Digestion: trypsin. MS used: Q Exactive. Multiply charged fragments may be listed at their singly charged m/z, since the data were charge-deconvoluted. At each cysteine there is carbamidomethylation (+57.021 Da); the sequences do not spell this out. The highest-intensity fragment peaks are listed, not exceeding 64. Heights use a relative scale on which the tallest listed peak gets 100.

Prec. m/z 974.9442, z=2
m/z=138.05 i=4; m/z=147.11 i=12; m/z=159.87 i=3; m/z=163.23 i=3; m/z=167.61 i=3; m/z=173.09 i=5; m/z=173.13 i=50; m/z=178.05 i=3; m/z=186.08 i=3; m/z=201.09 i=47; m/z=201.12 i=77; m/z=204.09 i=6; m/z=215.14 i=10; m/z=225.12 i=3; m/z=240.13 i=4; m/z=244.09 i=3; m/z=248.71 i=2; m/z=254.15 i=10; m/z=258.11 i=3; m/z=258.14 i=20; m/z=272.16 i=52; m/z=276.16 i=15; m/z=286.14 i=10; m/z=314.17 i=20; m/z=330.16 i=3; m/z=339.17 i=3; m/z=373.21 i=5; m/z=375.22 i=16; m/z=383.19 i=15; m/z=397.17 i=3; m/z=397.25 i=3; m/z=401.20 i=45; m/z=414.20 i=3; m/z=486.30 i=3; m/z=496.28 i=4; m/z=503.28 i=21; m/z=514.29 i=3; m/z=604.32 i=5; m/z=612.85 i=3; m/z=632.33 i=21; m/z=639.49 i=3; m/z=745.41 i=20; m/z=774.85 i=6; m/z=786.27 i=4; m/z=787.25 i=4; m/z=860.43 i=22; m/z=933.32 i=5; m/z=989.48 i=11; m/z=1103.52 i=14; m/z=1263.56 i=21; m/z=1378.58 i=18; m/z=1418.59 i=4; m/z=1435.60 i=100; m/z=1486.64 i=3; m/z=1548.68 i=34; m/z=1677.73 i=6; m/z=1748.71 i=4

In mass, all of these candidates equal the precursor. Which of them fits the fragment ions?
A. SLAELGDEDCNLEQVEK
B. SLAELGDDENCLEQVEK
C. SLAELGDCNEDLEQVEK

C.

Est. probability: 0.99
Peak identities: 147.11 [y1], 173.09 [int(AE-CO)], 173.13 [a2], 201.09 [int(AE)], 201.12 [b2], 244.09 [int(NE)], 254.15 [b3-H2O], 258.11 [int(EQ)], 258.14 [y2-H2O], 272.16 [b3], 276.16 [y2], 286.14 [int(LGD)], 314.17 [int(LAE)], 373.21 [a4], 375.22 [y3], 383.19 [b4-H2O], 401.20 [b4], 496.28 [b5-H2O], 503.28 [y4], 514.29 [b5], 632.33 [y5], 745.41 [y6], 774.85 [y13^2], 860.43 [y7], 989.48 [y8], 1103.52 [y9], 1263.56 [y10], 1378.58 [y11], 1418.59 [y12-NH3], 1435.60 [y12], 1548.68 [y13], 1677.73 [y14]